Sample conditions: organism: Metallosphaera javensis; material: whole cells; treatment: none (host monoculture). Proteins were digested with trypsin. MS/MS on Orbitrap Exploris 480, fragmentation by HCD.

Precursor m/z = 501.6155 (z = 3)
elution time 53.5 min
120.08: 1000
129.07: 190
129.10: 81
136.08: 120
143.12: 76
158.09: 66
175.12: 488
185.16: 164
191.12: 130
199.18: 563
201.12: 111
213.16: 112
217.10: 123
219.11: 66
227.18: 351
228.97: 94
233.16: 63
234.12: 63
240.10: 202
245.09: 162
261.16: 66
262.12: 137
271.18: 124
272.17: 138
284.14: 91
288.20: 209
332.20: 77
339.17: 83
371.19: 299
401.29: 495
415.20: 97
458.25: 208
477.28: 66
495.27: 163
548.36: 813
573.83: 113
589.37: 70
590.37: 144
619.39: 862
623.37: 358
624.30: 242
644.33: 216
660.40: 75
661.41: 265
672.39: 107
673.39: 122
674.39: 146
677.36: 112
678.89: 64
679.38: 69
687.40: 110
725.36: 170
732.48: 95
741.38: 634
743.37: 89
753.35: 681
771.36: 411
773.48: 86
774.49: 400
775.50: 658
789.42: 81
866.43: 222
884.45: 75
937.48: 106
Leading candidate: EQVREEIAFLIR, probability 0.99
Chemical formula: C67H111N19O20 | Mass error: -0.4 ppm | Bond coverage: 9 of 11 | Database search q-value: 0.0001 | Order not shown by the fragments: R4-E6
Fragment annotation: 175.12 [y_1], 288.20 [y_2], 401.29 [y_3], 548.36 [y_4], 619.39 [y_5], 732.48 [y_6], 573.83 [y_9^2], 623.37 [y_10^2], 687.40 [y_11^2], 771.36 [b_6], 884.45 [b_7], 158.09 [y_1-NH3], 271.18 [y_2-NH3], 678.89 [y_11-NH3^2], 240.10 [b_2-H2O], 339.17 [b_3-H2O], 495.27 [b_4-H2O], 624.30 [b_5-H2O], 753.35 [b_6-H2O], 866.43 [b_7-H2O], 937.48 [b_8-H2O], 743.37 [a_6], 191.12 [int. AF-CO], 199.18 [int. LI-CO], 219.11 [int. AF], 227.18 [int. LI], 233.16 [int. FL-CO], 261.16 [int. FL], 332.20 [int. IAF], 415.20 [int. REE], 120.08 [imm. F]